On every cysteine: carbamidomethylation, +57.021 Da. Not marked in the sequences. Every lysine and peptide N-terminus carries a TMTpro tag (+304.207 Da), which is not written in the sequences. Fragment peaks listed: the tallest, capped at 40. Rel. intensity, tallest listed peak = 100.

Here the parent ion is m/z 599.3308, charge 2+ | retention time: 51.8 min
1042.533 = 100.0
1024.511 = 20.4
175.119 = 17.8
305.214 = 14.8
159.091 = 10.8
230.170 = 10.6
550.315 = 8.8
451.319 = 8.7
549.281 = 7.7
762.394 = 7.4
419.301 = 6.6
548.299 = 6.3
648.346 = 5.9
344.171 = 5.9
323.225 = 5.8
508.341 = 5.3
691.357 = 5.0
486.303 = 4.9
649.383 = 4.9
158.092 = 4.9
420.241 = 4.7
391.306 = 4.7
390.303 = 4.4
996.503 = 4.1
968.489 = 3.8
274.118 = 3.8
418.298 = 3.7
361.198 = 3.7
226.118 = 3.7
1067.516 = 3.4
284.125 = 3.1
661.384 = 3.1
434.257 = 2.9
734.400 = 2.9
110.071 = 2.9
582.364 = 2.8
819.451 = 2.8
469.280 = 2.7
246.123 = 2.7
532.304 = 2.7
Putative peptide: GSTVTSWR
Confidence: 99%
Elemental formula: C46[13C]7H85N13[15N]2O16
Calculated monoisotopic mass: 1196.6474 Da
Protein match: LIM domain only 7 (Lmo7, A0AAQ4VMW3)
Stretches of unproven order: G1-T3, T5-S6
Annotated peaks: 175.12 [y1], 305.21 [whole tag], 159.09 [Imm-W], 550.32 [b3], 549.28 [y4], 648.35 [y5], 344.17 [y2-NH3], 649.38 [b4], 158.09 [y1-NH3], 361.20 [y2], 819.45 [b6-H2O], 532.30 [b3-H2O]

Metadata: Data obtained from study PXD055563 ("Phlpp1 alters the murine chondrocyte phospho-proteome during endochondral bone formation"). Species sampled: Mus musculus. The sample: material: chondrocytes; extract: total protein (unenriched); fraction: 03. The peptides come from proteins digested with trypsin. The peptides were measured on Orbitrap Fusion Lumos.